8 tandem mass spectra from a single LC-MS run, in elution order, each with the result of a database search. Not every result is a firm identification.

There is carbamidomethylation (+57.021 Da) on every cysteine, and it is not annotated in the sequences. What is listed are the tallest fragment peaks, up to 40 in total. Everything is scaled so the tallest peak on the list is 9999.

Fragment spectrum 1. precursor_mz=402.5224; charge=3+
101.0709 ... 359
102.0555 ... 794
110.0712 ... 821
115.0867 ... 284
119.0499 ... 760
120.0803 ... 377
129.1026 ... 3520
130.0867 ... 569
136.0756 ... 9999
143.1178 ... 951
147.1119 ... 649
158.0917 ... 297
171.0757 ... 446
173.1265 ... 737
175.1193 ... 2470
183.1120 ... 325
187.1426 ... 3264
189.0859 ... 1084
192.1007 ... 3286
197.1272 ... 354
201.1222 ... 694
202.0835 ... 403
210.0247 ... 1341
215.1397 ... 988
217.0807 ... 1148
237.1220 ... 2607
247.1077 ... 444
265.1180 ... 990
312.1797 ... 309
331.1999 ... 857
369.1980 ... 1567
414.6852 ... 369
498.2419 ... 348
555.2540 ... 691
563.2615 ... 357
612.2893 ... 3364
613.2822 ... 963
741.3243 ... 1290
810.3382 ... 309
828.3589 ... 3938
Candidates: {"YTISEGGEGHR": "99%"}
Intensity explained: 72% | Protein: Small ribosomal subunit protein RACK1z (RACK1A, O24456)
Fragment assignments: 175.1193 [y1]; 312.1797 [y2]; 369.1980 [y3]; 498.2419 [y4]; 555.2540 [y5]; 612.2893 [y6]; 741.3243 [y7]; 828.3589 [y8]; 414.6852 [y8++]; 265.1180 [b2]; 158.0917 [y1-NH3]; 810.3382 [y8-H2O]; 247.1077 [b2-H2O]; 237.1220 [a2]; 173.1265 [internal-IS-CO]; 183.1120 [internal-IS-H2O]; 187.1426 [internal-TI-CO]; 189.0859 [internal-SE-CO]; 197.1272 [internal-TI-H2O]; 201.1222 [internal-IS]; 215.1397 [internal-TI]; 217.0807 [internal-SE]; 102.0555 [immonium E]; 110.0712 [immonium H]; 136.0756 [immonium Y]

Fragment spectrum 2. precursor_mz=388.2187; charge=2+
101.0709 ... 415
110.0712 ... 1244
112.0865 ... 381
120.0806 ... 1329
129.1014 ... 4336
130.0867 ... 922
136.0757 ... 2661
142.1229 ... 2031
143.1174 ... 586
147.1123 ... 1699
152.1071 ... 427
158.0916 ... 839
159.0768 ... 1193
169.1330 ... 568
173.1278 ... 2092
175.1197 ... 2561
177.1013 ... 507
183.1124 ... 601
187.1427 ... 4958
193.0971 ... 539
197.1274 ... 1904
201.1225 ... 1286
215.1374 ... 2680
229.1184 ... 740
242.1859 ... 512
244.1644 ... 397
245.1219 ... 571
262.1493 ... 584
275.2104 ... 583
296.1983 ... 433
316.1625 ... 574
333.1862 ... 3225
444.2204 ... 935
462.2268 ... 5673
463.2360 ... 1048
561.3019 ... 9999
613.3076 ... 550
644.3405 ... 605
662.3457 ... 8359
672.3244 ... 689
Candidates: {"ITVEASR": "99%"}
Intensity explained: 70%
Fragment assignments: 175.1197 [y1]; 262.1493 [y2]; 333.1862 [y3]; 462.2268 [y4]; 561.3019 [y5]; 662.3457 [y6]; 215.1374 [b2]; 158.0916 [y1-NH3]; 245.1219 [y2-NH3]; 316.1625 [y3-NH3]; 444.2204 [y4-H2O]; 644.3405 [y6-H2O]; 197.1274 [b2-H2O]; 296.1983 [b3-H2O]; 187.1427 [a2]; 159.0768 [internal-AS]; 173.1278 [internal-TV-CO]; 183.1124 [internal-TV-H2O]; 201.1225 [internal-TV]; 229.1184 [internal-VE]; 112.0865 [immonium R-NH3]

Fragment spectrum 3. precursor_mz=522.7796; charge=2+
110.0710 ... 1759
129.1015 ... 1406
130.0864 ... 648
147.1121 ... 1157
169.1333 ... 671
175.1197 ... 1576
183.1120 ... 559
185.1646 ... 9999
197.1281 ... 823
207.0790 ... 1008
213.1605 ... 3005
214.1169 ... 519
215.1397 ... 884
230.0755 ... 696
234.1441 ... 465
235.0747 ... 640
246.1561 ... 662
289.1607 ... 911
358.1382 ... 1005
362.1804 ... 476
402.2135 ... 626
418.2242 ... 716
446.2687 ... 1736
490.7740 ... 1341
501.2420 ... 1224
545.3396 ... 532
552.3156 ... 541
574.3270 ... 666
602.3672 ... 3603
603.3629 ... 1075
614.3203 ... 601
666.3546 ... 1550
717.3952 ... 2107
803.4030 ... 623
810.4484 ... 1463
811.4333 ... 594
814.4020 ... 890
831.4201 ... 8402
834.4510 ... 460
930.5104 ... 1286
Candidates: {"[Gln->pyro-Glu]-QVM[Oxidation]IRPSSK": "90%"}
Intensity explained: 14%
Fragment assignments: 147.1121 [y1]; 234.1441 [y2]; 418.2242 [y4]; 574.3270 [y5]; 834.4510 [y7]; 358.1382 [b3]; 129.1015 [y1-H2O]; 130.0864 [y1-NH3]; 183.1120 [a2]; 490.7740 [parent-CH4SO++]

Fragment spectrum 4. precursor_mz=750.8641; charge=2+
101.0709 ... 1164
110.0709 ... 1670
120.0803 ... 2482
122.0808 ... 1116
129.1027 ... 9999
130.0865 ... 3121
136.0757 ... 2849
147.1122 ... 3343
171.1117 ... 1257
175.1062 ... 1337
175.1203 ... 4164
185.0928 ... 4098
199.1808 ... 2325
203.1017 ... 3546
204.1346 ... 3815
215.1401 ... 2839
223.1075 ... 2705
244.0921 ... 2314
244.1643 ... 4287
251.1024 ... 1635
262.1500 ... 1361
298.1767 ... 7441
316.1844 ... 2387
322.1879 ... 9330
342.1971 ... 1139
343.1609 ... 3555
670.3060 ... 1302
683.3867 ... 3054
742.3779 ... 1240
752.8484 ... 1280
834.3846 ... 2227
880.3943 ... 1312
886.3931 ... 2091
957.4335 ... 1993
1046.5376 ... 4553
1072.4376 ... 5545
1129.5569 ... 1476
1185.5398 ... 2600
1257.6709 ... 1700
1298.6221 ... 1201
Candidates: {"TTLIDASEHDVDGK": "99%"}
Intensity explained: 47% | Protein: PsbP-like protein 1, chloroplastic (PPL1, P82538)
Fragment assignments: 147.1122 [y1]; 204.1346 [y2]; 670.3060 [y6]; 886.3931 [y8]; 957.4335 [y9]; 1072.4376 [y10]; 1185.5398 [y11]; 1298.6221 [y12]; 203.1017 [b2]; 316.1844 [b3]; 129.1027 [y1-H2O]; 130.0865 [y1-NH3]; 185.0928 [b2-H2O]; 298.1767 [b3-H2O]; 175.1062 [a2]; 110.0709 [immonium H]

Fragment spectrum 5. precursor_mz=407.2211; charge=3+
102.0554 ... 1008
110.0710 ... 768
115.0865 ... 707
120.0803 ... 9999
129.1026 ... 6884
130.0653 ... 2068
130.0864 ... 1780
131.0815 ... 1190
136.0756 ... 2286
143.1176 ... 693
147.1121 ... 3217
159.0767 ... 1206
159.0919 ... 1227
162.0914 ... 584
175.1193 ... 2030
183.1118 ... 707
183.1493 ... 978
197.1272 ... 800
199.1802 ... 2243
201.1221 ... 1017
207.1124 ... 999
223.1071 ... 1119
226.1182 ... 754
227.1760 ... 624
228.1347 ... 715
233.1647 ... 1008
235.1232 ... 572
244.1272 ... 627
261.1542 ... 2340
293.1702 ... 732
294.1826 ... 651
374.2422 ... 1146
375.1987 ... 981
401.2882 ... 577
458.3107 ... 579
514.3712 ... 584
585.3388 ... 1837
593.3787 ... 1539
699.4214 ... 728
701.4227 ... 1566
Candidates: {"FSAASYPHLVK": "60%"}
Fragment assignments: 147.1121 [y1]; 593.3787 [y5]; 129.1026 [y1-H2O]; 130.0864 [y1-NH3]; 207.1124 [a2]; 110.0710 [immonium H]; 120.0803 [immonium F]; 136.0756 [immonium Y]

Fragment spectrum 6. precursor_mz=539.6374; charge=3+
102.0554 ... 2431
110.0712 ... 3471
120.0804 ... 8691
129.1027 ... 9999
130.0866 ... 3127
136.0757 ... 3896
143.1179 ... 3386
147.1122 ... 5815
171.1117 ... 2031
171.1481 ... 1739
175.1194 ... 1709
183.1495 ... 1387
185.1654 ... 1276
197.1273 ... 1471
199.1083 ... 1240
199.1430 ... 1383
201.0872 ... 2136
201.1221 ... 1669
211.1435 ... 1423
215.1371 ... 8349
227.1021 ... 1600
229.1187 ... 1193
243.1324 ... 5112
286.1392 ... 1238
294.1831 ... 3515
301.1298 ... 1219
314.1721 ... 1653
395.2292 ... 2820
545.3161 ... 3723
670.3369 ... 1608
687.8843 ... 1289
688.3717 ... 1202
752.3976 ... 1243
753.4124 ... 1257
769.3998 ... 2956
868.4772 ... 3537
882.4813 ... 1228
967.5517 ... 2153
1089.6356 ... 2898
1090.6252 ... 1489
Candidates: {"IEAVDPEKNLITFK": "99%"}
Intensity explained: 66%
Fragment assignments: 147.1122 [y1]; 294.1831 [y2]; 395.2292 [y3]; 1089.6356 [y9]; 545.3161 [y9++]; 687.8843 [y12++]; 752.3976 [y13++]; 243.1324 [b2]; 314.1721 [b3]; 129.1027 [y1-H2O]; 130.0866 [y1-NH3]; 215.1371 [a2]; 143.1179 [internal-AV-CO]; 171.1117 [internal-AV]; 199.1083 [internal-PE-CO]; 201.0872 [internal-EA]; 227.1021 [internal-PE]; 286.1392 [internal-AVD]; 102.0554 [immonium E]; 120.0804 [immonium F]

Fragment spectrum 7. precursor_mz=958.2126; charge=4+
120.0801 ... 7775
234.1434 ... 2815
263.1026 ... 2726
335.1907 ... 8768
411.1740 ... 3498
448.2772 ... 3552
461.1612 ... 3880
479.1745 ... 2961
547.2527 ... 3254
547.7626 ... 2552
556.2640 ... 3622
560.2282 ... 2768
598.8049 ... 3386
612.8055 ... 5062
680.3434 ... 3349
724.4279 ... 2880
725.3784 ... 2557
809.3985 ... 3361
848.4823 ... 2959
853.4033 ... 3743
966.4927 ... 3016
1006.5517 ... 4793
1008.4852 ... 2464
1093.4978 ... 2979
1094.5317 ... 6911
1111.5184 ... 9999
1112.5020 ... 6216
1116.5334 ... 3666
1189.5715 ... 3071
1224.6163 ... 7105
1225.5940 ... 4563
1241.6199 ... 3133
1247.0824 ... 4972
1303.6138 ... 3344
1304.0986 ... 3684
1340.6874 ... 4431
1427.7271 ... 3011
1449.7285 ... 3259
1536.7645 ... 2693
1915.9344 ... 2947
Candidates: {"SWHLGVETSNIIDFDTVPANCKDYVEDYLITSK": "90%"}
Intensity explained: 53%
Fragment assignments: 234.1434 [y2]; 335.1907 [y3]; 448.2772 [y4]; 724.4279 [y6]; 1915.9344 [y16]; 1189.5715 [y20++]; 1247.0824 [y21++]; 1303.6138 [y22++]; 411.1740 [b3]; 680.3434 [b6]; 809.3985 [b7]; 1111.5184 [b10]; 556.2640 [b10++]; 1224.6163 [b11]; 612.8055 [b11++]; 1093.4978 [b10-H2O]; 547.2527 [b10-H2O++]; 263.1026 [internal-DF]; 120.0801 [immonium F]

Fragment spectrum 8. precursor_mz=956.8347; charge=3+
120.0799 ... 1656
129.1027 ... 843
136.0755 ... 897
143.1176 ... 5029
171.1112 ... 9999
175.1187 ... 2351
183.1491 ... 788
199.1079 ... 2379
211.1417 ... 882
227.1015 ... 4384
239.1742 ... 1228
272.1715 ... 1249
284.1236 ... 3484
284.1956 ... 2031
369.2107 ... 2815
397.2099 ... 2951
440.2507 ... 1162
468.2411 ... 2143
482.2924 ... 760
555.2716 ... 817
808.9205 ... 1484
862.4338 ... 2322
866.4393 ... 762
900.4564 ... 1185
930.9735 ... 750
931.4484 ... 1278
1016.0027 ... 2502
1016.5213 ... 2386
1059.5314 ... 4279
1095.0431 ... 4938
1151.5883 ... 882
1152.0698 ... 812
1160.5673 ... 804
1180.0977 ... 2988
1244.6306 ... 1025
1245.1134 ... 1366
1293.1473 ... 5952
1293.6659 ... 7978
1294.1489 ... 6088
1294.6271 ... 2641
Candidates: {"AVLPEGLASGIEDEFNESWRPALLVR": "90%"}
Intensity explained: 64%
Fragment assignments: 175.1187 [y1]; 808.9205 [y13++]; 866.4393 [y14++]; 930.9735 [y15++]; 1016.0027 [y17++]; 1059.5314 [y18++]; 1095.0431 [y19++]; 1151.5883 [y20++]; 1180.0977 [y21++]; 1244.6306 [y22++]; 1293.1473 [y23++]; 862.4338 [y23+++]; 171.1112 [b2]; 284.1956 [b3]; 143.1176 [a2]; 183.1491 [internal-LP-CO]; 199.1079 [internal-PE-CO]; 211.1417 [internal-LP]; 227.1015 [internal-PE]; 284.1236 [internal-PEG]; 468.2411 [internal-PEGLA]; 555.2716 [internal-PEGLAS]; 120.0799 [immonium F]

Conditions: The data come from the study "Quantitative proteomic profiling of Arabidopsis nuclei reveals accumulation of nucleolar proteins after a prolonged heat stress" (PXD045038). The analysed material came from Arabidopsis thaliana. Percoll-gradient nuclei isolation from seedlings; nuclear proteins stacked in SDS-PAGE gel, in-gel trypsin digestion; nanoAcquity nanoLC coupled to Q Exactive Plus, data-dependent acquisition, label-free XIC quantification (Proline). Sample details: strain: Col-0; material: seedling nuclei; time: 15-day-old seedlings; medium: MS medium with 1% sucrose; extract: nuclear protein extract. The sample was digested using trypsin. The data come from Q Exactive Plus.